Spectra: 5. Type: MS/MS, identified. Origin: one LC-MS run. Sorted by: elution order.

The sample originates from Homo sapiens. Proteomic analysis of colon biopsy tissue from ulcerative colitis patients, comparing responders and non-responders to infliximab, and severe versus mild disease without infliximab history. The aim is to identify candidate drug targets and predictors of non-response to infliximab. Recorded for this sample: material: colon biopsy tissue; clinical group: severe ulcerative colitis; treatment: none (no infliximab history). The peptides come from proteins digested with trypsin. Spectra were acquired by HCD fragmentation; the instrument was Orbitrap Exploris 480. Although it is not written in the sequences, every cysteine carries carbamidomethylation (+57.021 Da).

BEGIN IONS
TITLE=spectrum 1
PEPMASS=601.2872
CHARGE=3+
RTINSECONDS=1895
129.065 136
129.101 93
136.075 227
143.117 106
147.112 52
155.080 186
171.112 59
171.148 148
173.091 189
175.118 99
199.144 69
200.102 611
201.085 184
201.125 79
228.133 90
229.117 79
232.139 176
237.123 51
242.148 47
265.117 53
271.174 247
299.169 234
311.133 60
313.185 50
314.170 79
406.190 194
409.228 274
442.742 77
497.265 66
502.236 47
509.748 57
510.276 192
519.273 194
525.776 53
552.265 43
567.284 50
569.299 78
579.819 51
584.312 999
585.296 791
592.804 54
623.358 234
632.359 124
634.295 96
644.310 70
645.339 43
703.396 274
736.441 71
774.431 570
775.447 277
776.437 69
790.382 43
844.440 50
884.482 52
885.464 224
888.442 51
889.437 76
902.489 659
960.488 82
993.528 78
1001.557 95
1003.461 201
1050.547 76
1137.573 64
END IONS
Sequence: AEYTEASGPCILTPHR (confidence 99%)
Assigned peaks: {"imm(Y)": 136.075, "a2": 173.091, "y1": 175.118, "b2": 201.085, "y3": 409.228, "y8 2+": 497.265, "y4": 510.276, "y9 2+": 525.776, "y5": 623.358, "y6": 736.441, "y8": 993.528, "y9": 1050.547, "y10": 1137.573}
Probable co-eluting peptide: VVDLMAHMASK (2+), giving y1 147.112, b2 199.144, b3 314.170, y6 644.310, y8 888.442, y9 1003.461

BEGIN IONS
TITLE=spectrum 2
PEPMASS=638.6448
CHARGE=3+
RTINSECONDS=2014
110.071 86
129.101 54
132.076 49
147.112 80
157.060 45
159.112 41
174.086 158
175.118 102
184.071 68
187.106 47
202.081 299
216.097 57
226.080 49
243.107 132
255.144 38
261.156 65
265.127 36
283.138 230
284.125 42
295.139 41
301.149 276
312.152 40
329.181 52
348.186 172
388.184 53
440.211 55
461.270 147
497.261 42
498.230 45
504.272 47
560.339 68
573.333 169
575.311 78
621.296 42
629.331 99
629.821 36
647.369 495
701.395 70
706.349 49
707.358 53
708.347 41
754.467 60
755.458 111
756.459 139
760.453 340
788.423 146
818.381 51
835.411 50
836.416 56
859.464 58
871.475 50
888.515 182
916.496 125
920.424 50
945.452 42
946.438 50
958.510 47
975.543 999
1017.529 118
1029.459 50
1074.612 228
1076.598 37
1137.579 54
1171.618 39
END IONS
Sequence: NQSPVDQGATGASQGLLDR (confidence 90%)
Assigned peaks: {"y1": 175.118, "b2-NH3": 226.080, "b2": 243.107, "y5": 573.333, "y6": 701.395, "y7": 788.423, "y17 2+": 836.416, "y8": 859.464, "y9": 916.496, "y10": 1017.529}
Probable co-eluting peptide: NSVSQISVLSGGK (2+), giving y1 147.112, b2 202.081, y3 261.156, b3 301.149, y4 348.186, b4 388.184, y5 461.270, y6 560.339, y7 647.369, y8 760.453, y9 888.515, y10 975.543, y11 1074.612

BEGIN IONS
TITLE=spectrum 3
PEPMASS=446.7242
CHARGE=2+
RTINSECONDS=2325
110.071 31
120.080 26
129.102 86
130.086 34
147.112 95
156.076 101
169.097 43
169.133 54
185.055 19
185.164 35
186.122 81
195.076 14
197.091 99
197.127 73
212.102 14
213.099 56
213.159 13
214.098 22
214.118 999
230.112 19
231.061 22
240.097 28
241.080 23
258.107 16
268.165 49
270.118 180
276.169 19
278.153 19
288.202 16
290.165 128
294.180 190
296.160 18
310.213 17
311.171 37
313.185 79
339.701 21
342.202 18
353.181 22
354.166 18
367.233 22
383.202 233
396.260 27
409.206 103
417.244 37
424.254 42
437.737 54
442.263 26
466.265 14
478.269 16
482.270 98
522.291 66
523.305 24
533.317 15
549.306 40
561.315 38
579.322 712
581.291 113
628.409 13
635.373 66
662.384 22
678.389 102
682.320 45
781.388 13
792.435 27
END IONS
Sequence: DDLASIMK (confidence 90%)
Assigned peaks: {"y1-H2O": 129.102, "y1-NH3": 130.086, "y1": 147.112, "b2": 231.061, "y2": 278.153, "y4": 478.269, "y5": 549.306, "y6": 662.384}

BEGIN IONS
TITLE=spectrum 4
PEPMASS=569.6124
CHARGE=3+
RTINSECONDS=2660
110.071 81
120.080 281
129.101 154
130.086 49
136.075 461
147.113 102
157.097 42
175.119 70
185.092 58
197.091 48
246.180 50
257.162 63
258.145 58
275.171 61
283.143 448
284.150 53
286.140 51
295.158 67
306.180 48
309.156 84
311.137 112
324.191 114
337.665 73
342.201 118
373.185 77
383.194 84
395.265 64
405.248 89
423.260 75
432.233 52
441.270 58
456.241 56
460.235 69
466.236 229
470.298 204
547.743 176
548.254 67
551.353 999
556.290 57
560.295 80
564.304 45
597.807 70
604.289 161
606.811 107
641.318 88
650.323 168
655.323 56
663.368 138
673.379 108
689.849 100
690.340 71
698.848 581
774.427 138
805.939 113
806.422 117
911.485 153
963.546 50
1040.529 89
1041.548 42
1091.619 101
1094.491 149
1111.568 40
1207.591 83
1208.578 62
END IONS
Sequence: YFPSTAEHTLQWAR (confidence 99%)
Assigned peaks: {"imm(H)": 110.071, "imm(F)": 120.080, "imm(Y)": 136.075, "int(PS-CO)": 157.097, "y1": 175.119, "int(PS)": 185.092, "a2": 283.143, "int(PST)": 286.140, "b2": 311.137, "y3": 432.233, "y7 2+": 456.241, "y12 3+": 466.236, "y9 2+": 556.290, "y4": 560.295, "y10-H2O 2+": 597.807, "y10 2+": 606.811, "y11-H2O 2+": 641.318, "y11 2+": 650.323, "y5": 673.379, "y12-H2O 2+": 689.849, "y12-NH3 2+": 690.340, "y12 2+": 698.848, "y6": 774.427, "y7": 911.485, "y8": 1040.529, "y9": 1111.568}

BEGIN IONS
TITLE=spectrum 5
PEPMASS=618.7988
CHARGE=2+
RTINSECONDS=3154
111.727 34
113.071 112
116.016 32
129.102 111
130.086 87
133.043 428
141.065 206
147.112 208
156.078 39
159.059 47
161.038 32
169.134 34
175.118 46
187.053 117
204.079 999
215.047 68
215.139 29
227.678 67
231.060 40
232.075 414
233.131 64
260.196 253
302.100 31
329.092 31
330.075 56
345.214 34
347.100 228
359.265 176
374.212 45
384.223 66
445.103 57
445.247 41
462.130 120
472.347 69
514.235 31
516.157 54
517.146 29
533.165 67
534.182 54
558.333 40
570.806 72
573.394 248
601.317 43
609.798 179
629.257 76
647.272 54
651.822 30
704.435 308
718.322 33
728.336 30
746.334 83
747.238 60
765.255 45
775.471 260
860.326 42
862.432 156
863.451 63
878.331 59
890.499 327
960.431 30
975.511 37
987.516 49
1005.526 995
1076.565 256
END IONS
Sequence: CADDAMTLVLK (confidence 99%)
Assigned peaks: {"y1-H2O": 129.102, "y1-NH3": 130.086, "a1": 133.043, "y1": 147.112, "a2": 204.079, "int(TL)": 215.139, "int(DD)": 231.060, "b2": 232.075, "y2": 260.196, "b3-H2O": 329.092, "b3": 347.100, "y3": 359.265, "int(MTLV)": 445.247, "b4": 462.130, "y4": 472.347, "b5": 533.165, "y5": 573.394, "precursor-H2O 2+": 609.798, "y6": 704.435, "b7-H2O": 747.238, "b7": 765.255, "y7": 775.471, "b8-H2O": 860.326, "b8": 878.331, "y8": 890.499, "y9-H2O": 987.516, "y9": 1005.526, "y10": 1076.565}